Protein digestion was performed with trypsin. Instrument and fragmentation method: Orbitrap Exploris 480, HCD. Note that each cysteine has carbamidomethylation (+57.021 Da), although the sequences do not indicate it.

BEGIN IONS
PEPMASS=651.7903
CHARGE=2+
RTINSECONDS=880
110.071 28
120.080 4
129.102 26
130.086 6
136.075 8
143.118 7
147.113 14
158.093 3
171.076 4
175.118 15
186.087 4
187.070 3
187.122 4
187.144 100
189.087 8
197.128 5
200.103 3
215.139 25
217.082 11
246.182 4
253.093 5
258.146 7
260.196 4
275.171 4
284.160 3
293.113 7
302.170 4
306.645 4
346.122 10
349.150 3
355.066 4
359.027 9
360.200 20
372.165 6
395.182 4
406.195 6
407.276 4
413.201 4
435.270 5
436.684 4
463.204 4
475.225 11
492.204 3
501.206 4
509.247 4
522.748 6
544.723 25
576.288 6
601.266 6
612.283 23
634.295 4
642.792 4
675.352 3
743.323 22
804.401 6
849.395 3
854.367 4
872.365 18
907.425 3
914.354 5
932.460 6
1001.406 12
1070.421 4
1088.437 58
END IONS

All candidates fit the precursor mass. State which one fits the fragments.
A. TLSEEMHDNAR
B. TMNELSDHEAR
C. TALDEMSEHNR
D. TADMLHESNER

TLSEEMHDNAR, listed as A.

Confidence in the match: very strong, 99%
Annotation: 187.14 (a2) | 1088.44 (y9) | 110.07 (imm. H) | 544.72 (y9^2+) | 215.14 (b2) | 612.28 (y5) | 743.32 (y6) | 360.20 (y3) | 872.37 (y7) | 175.12 (y1) | 1001.41 (y8) | 475.23 (y4) | 217.08 (int(SE)) | 346.12 (int(SEE)) | 189.09 (int(SE-CO)) | 601.27 (y10^2+) | 372.17 (y6^2+) | 253.09 (int(HD)) | 197.13 (b2-H2O) | 306.65 (y5^2+) | 436.68 (y7^2+) | 501.21 (y8^2+) | 302.17 (b3) | 1070.42 (y9-H2O) | 186.09 (int(NA)) | 413.20 (b4-H2O) | 284.16 (b3-H2O) | 492.20 (y8-H2O^2+) | 158.09 (y1-NH3)